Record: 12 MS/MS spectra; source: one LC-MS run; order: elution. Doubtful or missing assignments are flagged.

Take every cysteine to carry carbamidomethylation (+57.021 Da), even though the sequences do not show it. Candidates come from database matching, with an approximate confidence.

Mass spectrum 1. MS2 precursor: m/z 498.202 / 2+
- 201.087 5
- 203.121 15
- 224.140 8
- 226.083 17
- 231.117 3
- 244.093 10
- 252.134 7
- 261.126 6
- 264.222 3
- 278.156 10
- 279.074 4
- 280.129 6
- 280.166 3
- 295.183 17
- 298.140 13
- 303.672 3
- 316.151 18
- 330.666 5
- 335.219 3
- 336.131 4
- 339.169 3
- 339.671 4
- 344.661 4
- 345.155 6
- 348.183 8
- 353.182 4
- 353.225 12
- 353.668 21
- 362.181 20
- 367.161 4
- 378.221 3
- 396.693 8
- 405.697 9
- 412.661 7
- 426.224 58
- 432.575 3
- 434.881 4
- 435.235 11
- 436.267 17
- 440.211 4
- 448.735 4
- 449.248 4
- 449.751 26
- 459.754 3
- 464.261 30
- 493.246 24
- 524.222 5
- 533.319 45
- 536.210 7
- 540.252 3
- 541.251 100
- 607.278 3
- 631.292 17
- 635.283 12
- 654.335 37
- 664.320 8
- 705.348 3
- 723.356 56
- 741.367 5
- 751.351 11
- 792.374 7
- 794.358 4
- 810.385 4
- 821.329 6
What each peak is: 295.183: y2+, 426.224: y3+, 541.251: y4+, 654.335: y5+, 821.329: y6+, 278.156: y2-NH3+, 524.222: y4-NH3+, 723.356: y6-H3PO4+, 362.181: y6-H3PO4++, 810.385: y7-H3PO4+, 405.697: y7-H3PO4++, 244.093: b3-H3PO4+
Interpretation: SSS[Phospho]LDMNR[Label:13C(6)]
Confidence: 90%
Other contenders: SS[Phospho]SLDMNR[Label:13C(6)] (5%)
Localization is not certain.
Mods: phosphorylation on S3 and a heavy SILAC label on R8 | Matched intensity: 42% | Bond coverage: 5 of 7 | Precursor neutral mass: 994.389 Da | Order taken from the database: N7-R8

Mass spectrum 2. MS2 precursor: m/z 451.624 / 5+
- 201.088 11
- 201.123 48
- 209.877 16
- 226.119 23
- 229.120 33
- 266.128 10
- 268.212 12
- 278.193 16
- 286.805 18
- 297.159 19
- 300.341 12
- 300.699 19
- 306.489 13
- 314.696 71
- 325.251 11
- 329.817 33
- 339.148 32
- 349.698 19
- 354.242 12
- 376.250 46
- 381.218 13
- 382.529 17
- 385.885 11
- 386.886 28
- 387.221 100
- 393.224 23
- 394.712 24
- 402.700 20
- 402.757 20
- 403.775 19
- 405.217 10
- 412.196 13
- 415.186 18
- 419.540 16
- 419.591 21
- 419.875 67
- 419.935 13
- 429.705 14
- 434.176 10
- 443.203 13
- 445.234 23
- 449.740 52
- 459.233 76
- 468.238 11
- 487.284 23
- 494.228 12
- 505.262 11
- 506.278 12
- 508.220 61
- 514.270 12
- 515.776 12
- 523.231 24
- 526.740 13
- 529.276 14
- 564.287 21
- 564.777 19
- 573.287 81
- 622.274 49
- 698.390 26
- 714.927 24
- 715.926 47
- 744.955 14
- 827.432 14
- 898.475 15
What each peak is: 376.250: y3+, 698.390: y6+, 349.698: y6++, 827.432: y7+, 898.475: y8+, 449.740: y8++, 506.278: y9++, 325.251: b2+, 508.220: b7++, 339.148: b7+++, 622.274: b9++, 415.186: b9+++, 487.284: y4-NH3+, 405.217: y7-H2O++, 314.696: b5-H3PO4++, 394.712: b6-H3PO4++, 459.233: b7-H3PO4++, 515.776: b8-H3PO4++, 573.287: b9-H3PO4++, 201.088: int. AE, 201.123: int. LD-CO, 226.119: int. QP, 229.120: int. LD, 266.128: int. HQ
Interpretation: R[Label:13C(6)]R[Label:13C(6)]PS[Phospho]HCELDLAEGHQPQK[Label:2H(4)]
Confidence: 99%
Mods: a heavy SILAC label on R1, a heavy SILAC label on R2, phosphorylation on S4 and a SILAC label on K18 | Matched intensity: 48% | Bond coverage: 7 of 17 | Precursor neutral mass: 2253.084 Da | Order taken from the database: P3-E7, L8-D9, G13-Q15, P16-K18

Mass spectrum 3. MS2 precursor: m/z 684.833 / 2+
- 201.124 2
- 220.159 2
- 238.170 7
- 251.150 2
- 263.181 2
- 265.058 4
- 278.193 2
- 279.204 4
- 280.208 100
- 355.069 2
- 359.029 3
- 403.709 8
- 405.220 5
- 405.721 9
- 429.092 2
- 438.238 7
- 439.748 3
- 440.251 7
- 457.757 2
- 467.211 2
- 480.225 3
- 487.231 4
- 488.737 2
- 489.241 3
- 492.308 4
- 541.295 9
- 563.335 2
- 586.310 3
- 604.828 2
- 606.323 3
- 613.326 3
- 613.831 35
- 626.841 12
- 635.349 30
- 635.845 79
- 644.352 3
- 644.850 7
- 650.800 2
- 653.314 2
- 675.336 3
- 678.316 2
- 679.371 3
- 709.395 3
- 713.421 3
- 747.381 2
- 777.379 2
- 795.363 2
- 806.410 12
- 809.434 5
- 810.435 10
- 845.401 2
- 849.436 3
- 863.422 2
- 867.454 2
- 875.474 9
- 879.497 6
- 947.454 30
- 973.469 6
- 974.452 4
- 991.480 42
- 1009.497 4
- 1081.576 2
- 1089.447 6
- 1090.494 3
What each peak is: 280.208: y2+, 457.757: y7++, 1089.447: b9+, 263.181: y2-NH3+, 606.323: y5-NH3+, 777.379: b7-H3PO4+, 991.480: b9-H3PO4+, 635.845: precursor-H3PO4++, 201.124: int. VT
Interpretation: S[Phospho]VTSR[Label:13C(6)]EEVDVR[Label:13C(6)]
Confidence: 30%
Other contenders: SVTS[Phospho]R[Label:13C(6)]EEVDVR[Label:13C(6)] (10%)
Localization is not certain.
Precursor neutral mass: 1367.651 Da

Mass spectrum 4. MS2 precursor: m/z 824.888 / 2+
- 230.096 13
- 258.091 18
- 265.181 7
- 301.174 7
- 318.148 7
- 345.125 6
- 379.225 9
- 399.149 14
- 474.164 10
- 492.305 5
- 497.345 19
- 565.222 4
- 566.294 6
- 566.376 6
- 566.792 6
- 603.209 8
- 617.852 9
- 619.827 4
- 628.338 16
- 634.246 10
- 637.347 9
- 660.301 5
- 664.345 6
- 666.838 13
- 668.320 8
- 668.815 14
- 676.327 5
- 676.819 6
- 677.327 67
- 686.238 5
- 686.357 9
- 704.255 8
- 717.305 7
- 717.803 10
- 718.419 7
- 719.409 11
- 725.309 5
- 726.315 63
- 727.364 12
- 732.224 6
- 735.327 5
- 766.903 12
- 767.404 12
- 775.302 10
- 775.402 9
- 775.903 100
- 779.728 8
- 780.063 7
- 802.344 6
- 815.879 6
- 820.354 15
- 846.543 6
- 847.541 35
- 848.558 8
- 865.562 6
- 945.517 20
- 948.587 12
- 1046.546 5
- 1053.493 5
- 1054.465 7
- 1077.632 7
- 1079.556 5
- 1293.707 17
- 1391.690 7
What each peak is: 497.345: y4+, 664.345: y5+, 945.517: y8+, 1391.690: y12+, 258.091: b2+, 345.125: b3+, 474.164: b4+, 603.209: b5+, 704.255: b6+, 566.376: y5-H3PO4+, 847.541: y8-H3PO4+, 948.587: y9-H3PO4+, 1077.632: y10-H3PO4+, 1293.707: y12-H3PO4+, 727.364: y13-H3PO4++, 686.238: b6-H2O+, 1054.465: b10-H3PO4+, 726.315: b13-NH3++, 230.096: a2+, 775.903: precursor-H3PO4++, 815.879: precursor-H2O++
Interpretation: PCSEETPAIS[Phospho]PSK[Label:2H(4)]R[Label:13C(6)]
Confidence: 98%
Mods: phosphorylation on S10, a SILAC label on K13 and a heavy SILAC label on R14 | Matched intensity: 49% | Bond coverage: 7 of 13 | Precursor neutral mass: 1647.761 Da | Order taken from the database: P1-C2, P7-I9, P11-R14

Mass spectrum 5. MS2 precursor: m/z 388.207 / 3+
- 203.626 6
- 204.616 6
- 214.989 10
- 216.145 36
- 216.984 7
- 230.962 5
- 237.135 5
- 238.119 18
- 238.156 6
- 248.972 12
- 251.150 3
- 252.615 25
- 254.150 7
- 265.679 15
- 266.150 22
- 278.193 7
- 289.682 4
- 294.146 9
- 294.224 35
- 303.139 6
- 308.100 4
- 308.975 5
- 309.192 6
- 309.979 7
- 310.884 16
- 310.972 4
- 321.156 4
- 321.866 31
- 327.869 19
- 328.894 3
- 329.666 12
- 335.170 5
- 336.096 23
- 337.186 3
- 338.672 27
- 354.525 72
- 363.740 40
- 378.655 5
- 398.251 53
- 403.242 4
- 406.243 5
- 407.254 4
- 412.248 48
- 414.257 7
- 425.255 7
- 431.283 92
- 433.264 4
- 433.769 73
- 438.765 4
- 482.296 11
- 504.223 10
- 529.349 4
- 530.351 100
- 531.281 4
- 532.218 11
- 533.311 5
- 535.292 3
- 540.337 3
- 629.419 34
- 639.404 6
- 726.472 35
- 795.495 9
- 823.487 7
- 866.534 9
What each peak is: 294.224: y2+, 431.283: y3+, 216.145: y3++, 530.351: y4+, 265.679: y4++, 629.419: y5+, 726.472: y6+, 363.740: y6++, 531.281: y9++, 354.525: y9+++, 414.257: y3-NH3+, 795.495: y7-H3PO4+, 398.251: y7-H3PO4++, 866.534: y8-H3PO4+, 433.769: y8-H3PO4++, 482.296: y9-H3PO4++, 535.292: b6-H3PO4+, 237.135: int. VH, 251.150: int. HI, 336.096: int. PAS[Phospho], 532.218: int. PAS[Phospho]PV
Interpretation: TPAS[Phospho]PVVHIR[Label:13C(6)]
Confidence: 99%
Mods: phosphorylation on S4 and a heavy SILAC label on R10 | Matched intensity: 62% | Bond coverage: 6 of 9 | Precursor neutral mass: 1161.599 Da | Order taken from the database: P2-S4, I9-R10

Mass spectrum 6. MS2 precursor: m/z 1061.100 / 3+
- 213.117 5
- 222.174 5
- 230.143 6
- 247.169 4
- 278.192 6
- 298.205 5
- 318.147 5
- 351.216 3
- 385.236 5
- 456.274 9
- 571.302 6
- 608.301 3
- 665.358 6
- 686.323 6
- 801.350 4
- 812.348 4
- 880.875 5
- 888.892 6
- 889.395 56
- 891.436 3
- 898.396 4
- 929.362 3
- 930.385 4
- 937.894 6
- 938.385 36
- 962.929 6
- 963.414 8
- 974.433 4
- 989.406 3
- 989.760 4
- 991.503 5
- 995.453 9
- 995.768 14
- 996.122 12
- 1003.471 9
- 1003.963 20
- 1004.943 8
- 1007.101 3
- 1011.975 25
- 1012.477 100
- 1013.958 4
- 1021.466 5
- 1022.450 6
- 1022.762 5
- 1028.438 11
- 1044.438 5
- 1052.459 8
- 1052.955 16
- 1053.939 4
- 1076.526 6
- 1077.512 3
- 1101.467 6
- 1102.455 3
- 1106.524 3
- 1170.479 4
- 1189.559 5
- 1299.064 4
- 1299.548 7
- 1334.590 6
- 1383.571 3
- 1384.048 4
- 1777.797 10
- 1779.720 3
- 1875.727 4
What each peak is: 222.174: y2+, 351.216: y3+, 991.503: y8+, 1106.524: y9+, 318.147: b3+, 665.358: b7+, 891.436: b9+, 1076.526: b11+, 1779.720: b16+, 1189.559: y10-H3PO4+, 1383.571: y24-H3PO4++, 1028.438: precursor-H3PO4+++
Interpretation: GLM[Oxidation]AGGR[Label:13C(6)]PEGQYS[Phospho]EDEDT[Phospho]DTDEYK[Label:2H(4)]EAK[Label:2H(4)]
Confidence: 60%
Other contenders: GLM[Oxidation]AGGR[Label:13C(6)]PEGQY[Phospho]SEDEDT[Phospho]DTDEYK[Label:2H(4)]EAK[Label:2H(4)] (15%); GLM[Oxidation]AGGR[Label:13C(6)]PEGQY[Phospho]S[Phospho]EDEDTDTDEYK[Label:2H(4)]EAK[Label:2H(4)] (10%)
Localization is not certain.
Precursor neutral mass: 3180.278 Da

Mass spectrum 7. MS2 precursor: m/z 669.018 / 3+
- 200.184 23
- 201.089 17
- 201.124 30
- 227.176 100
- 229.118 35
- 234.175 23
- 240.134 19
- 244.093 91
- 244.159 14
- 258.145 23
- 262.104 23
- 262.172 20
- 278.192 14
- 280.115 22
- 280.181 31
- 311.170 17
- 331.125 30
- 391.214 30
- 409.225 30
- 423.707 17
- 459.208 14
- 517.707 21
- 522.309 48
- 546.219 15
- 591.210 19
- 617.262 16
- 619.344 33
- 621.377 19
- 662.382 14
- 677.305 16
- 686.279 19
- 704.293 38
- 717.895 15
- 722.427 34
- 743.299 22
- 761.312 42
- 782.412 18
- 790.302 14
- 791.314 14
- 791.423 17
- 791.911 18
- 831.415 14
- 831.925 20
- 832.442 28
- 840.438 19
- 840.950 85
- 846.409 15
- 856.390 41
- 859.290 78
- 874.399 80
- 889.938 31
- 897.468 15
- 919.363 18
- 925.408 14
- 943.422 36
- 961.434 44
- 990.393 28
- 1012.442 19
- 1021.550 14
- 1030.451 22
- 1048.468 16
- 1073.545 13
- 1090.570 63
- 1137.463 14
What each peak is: 280.181: y2+, 409.225: y3+, 522.309: y4+, 621.377: y5+, 722.427: y6+, 1021.550: y9+, 889.938: y15++, 227.176: b2+, 262.172: y2-H2O+, 391.214: y3-H2O+, 1090.570: y10-H3PO4+, 791.423: y14-H3PO4++, 840.950: y15-H3PO4++, 459.208: int. VEET
Interpretation: IIVEETK[Label:2H(4)]S[Phospho]NGQTVIEEK[Label:2H(4)]
Confidence: 85%
Other contenders: IIVEET[Phospho]K[Label:2H(4)]SNGQTVIEEK[Label:2H(4)] (10%)
Localization is not certain.
Mods: a SILAC label on K7, phosphorylation on S8 and a SILAC label on K17 | Matched intensity: 30% | Bond coverage: 7 of 16 | Precursor neutral mass: 2004.032 Da | Order taken from the database: V3-S8, N9-Q11, E16-K17

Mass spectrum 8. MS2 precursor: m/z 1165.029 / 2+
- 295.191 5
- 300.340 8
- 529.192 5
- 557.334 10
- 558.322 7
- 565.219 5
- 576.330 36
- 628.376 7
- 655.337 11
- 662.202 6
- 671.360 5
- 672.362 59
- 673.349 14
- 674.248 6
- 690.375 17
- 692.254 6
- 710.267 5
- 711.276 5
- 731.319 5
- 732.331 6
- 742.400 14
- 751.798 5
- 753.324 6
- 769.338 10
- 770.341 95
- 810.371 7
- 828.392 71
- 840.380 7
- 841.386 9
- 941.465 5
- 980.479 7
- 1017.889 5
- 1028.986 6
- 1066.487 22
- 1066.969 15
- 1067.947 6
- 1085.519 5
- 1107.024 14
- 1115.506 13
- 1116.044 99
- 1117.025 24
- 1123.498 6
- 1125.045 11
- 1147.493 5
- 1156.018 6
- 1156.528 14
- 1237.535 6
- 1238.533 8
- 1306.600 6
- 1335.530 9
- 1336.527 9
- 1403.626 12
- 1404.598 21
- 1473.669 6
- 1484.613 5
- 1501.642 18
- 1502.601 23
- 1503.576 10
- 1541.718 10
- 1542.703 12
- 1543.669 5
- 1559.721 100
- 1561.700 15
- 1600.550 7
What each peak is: 731.319: y8+, 828.392: y9+, 941.465: y10+, 1559.721: y15+, 770.341: b5+, 1501.642: b11+, 810.371: y9-H2O+, 1541.718: y15-H2O+, 1542.703: y15-NH3+, 557.334: b4-H3PO4+, 672.362: b5-H3PO4+, 753.324: b5-NH3+, 1484.613: b11-NH3+, 1473.669: a11+, 1116.044: precursor-H3PO4++, 1156.018: precursor-H2O++, 1156.528: precursor-NH3++
Interpretation: R[Label:13C(6)]R[Label:13C(6)]YS[Phospho]DPPTYCLPPASGQTNG
Confidence: 40%
Other contenders: R[Label:13C(6)]R[Label:13C(6)]YSDPPT[Phospho]YCLPPASGQTNG (15%)
Localization is not certain.
Precursor neutral mass: 2328.043 Da

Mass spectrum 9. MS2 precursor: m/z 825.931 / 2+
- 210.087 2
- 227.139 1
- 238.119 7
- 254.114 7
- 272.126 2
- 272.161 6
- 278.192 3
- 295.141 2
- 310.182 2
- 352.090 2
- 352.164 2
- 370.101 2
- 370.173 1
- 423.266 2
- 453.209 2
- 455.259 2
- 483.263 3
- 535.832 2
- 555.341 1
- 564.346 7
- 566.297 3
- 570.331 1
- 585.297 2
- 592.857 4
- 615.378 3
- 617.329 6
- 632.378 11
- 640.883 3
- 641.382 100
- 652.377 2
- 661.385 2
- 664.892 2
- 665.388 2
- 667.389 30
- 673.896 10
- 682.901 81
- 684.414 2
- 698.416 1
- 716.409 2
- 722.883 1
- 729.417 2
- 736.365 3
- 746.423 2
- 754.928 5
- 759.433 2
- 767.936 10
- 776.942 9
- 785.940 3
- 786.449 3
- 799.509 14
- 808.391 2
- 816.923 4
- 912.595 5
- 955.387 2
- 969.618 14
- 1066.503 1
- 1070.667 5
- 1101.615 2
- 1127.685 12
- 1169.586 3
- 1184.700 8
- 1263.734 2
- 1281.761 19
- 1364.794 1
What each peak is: 310.182: y2+, 423.266: y3+, 570.331: y4+, 667.389: y5+, 799.509: y6+, 912.595: y7+, 969.618: y8+, 1070.667: y9+, 535.832: y9++, 1127.685: y10+, 564.346: y10++, 1184.700: y11+, 592.857: y11++, 1281.761: y12+, 641.382: y12++, 370.101: b3+, 555.341: y10-H2O++, 1263.734: y12-H2O+, 632.378: y12-H2O++, 1364.794: y13-H3PO4+, 682.901: y13-H3PO4++, 722.883: y13-H2O++, 272.126: b3-H3PO4+, 352.090: b3-H2O+, 776.942: precursor-H3PO4++, 816.923: precursor-H2O++, 272.161: int. TGI, 370.173: int. PGGTG
Interpretation: STT[Phospho]PGGTGIK[Label:2H(4)]PFLER[Label:13C(6)]
Confidence: 95%
Mods: phosphorylation on T3, a SILAC label on K10 and a heavy SILAC label on R15 | Matched intensity: 76% | Bond coverage: 11 of 14 | Precursor neutral mass: 1649.847 Da | Order taken from the database: S1-T3, E14-R15

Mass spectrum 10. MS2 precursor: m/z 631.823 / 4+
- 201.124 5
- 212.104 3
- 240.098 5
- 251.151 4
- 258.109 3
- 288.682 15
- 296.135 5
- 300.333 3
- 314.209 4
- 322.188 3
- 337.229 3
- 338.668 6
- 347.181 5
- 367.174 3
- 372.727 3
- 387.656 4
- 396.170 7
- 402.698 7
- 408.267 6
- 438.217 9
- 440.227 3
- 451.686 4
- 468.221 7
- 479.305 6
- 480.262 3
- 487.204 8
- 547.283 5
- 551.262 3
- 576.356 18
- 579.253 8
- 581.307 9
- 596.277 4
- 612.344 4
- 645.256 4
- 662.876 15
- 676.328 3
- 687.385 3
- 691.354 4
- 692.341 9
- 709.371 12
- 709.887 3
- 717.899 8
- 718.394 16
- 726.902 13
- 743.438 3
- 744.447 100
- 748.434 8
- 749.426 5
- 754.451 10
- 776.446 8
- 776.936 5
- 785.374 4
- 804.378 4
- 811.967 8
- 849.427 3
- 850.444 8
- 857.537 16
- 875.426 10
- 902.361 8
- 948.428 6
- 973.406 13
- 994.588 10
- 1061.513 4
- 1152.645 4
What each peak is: 337.229: y3+, 408.267: y4+, 479.305: y5+, 576.356: y6+, 288.682: y6++, 744.447: y8+, 372.727: y8++, 857.537: y9+, 994.588: y10+, 1152.645: y12+, 612.344: y13++, 662.876: y14++, 726.902: y15++, 776.446: y16++, 811.967: y17++, 645.256: b5+, 387.656: b6++, 902.361: b7+, 451.686: b7++, 973.406: b8+, 487.204: b8++, 717.899: y15-H2O++, 718.394: y15-NH3++, 547.283: b5-H3PO4+, 676.328: b6-H3PO4+, 338.668: b6-H3PO4++, 804.378: b7-H3PO4+, 402.698: b7-H3PO4++, 875.426: b8-H3PO4+, 438.217: b8-H3PO4++, 240.098: int. EQ-H2O, 251.151: int. HL, 258.109: int. EQ, 296.135: int. SAH, 322.188: int. AHL, 367.174: int. ASAH
Interpretation: K[Label:2H(4)]S[Phospho]PTM[Oxidation]EQAVQTASAHLPAPAAVGR[Label:13C(6)]
Confidence: 85%
Other contenders: K[Label:2H(4)]SPT[Phospho]M[Oxidation]EQAVQTASAHLPAPAAVGR[Label:13C(6)] (10%)
Localization is not certain.
Mods: a SILAC label on K1, phosphorylation on S2, oxidation on M5 and a heavy SILAC label on R24 | Matched intensity: 71% | Bond coverage: 15 of 23 | Precursor neutral mass: 2523.263 Da | Order taken from the database: K1-M5, S13-A14, P17-A18, V22-R24

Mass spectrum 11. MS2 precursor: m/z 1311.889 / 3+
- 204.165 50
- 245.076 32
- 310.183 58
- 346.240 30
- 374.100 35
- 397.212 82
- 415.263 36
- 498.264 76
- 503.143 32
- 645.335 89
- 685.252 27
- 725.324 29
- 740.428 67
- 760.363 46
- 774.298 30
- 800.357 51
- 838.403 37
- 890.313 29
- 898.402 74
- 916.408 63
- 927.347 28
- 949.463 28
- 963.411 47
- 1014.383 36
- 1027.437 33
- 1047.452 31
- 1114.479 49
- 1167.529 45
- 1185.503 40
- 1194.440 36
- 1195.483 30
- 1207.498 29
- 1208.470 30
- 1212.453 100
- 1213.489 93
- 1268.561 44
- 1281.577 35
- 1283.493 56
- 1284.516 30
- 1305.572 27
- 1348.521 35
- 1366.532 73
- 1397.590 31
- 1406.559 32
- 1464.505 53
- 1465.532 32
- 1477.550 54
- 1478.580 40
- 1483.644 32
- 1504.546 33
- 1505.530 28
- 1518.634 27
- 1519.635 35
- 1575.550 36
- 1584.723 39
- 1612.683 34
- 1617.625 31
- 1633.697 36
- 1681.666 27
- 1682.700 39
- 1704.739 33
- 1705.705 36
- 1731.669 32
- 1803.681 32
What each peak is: 1305.572: y10+, 346.240: b4+, 725.324: b7+, 838.403: b8+, 1167.529: b11+, 1281.577: b12+, 1483.644: b14+, 1682.700: b16+, 963.411: b18++, 1185.503: b21++, 1731.669: b31++, 415.263: b5-H3PO4+, 740.428: b8-H3PO4+
Interpretation: AAAK[Label:2H(4)]S[Phospho]PDLSNQNSDQANEEWETASESSDFTS[Phospho]ER[Label:13C(6)]R[Label:13C(6)]
Confidence: 15%
Other contenders: AAAK[Label:2H(4)]S[Phospho]PDLSNQNSDQANEEWETASES[Phospho]SDFTSER[Label:13C(6)]R[Label:13C(6)] (15%); AAAK[Label:2H(4)]S[Phospho]PDLSNQNSDQANEEWETASESS[Phospho]DFTSER[Label:13C(6)]R[Label:13C(6)] (15%); AAAK[Label:2H(4)]S[Phospho]PDLSNQNSDQANEEWETAS[Phospho]ESSDFTSER[Label:13C(6)]R[Label:13C(6)] (15%)
Localization is not certain.
Precursor neutral mass: 3932.645 Da

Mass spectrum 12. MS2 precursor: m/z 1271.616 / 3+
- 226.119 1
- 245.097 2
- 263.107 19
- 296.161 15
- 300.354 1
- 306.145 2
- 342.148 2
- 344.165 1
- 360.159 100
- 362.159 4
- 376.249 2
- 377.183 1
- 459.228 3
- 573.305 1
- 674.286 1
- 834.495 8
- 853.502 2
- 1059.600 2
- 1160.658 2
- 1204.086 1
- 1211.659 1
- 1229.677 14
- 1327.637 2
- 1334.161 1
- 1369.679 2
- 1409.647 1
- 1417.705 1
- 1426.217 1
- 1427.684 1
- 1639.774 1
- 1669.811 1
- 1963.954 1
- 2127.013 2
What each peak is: 263.107: y2+, 360.159: y3+, 459.228: y4+, 306.145: b3+, 377.183: b4+, 573.305: b6+, 834.495: b8+, 1059.600: b10+, 1160.658: b11+, 245.097: y2-H2O+, 296.161: y3-CH4SO+, 342.148: y3-H2O+, 1229.677: b12-H3PO4+, 226.119: int. PQ
Interpretation: SAFAPVVR[Label:13C(6)]PQTS[Phospho]PPPTCTSTNGNSLQAISGMIVPPM[Oxidation]
Confidence: 80%
Precursor neutral mass: 3811.826 Da

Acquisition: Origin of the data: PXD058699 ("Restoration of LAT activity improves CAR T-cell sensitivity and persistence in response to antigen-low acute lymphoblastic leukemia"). The sample material stems from Homo sapiens. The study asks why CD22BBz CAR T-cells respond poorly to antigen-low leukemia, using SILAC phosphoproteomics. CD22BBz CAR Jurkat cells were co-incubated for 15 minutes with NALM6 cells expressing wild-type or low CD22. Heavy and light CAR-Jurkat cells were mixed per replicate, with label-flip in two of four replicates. Proteins were proteolysed with trypsin. Instrument: Q Exactive HF-X; fragmentation: HCD.